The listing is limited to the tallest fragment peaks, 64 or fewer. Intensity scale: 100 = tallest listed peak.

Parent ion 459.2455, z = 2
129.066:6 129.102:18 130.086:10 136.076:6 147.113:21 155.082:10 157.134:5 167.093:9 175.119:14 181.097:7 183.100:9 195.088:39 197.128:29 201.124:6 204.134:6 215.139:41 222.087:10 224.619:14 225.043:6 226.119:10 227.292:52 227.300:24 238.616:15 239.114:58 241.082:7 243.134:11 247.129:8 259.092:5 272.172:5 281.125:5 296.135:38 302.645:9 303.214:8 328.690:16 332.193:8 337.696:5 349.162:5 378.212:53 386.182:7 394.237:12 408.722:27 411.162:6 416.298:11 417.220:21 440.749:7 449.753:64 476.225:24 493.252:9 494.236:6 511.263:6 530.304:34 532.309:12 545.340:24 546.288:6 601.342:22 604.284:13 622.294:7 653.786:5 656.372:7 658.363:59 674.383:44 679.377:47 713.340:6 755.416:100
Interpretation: THFTVNAK
Certainty: 98%
Chemical formula: C41H64N12O12
Explained intensity: 18%
Backbone bonds with an ion: 5 of 7
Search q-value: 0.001
Source protein: Filamin-A (FLNA, P21333)
Observed mass: 916.476 Da
Peptide ends: one end was not made by the enzyme
Assignments: 129.102 -> y1-18, 130.086 -> y1-17, 147.113 -> y1, 201.124 -> y2-17, 239.114 -> b2, 332.193 -> y3, 386.182 -> b3, 408.722 -> y7^2, 532.309 -> y5, 679.377 -> y6

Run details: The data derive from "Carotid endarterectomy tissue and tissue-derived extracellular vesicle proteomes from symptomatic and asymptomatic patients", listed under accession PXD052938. The sample was obtained from Homo sapiens. Proteolysis was carried out with trypsin. The fragmentation method was HCD, and the measurements were made on Orbitrap Exploris 480.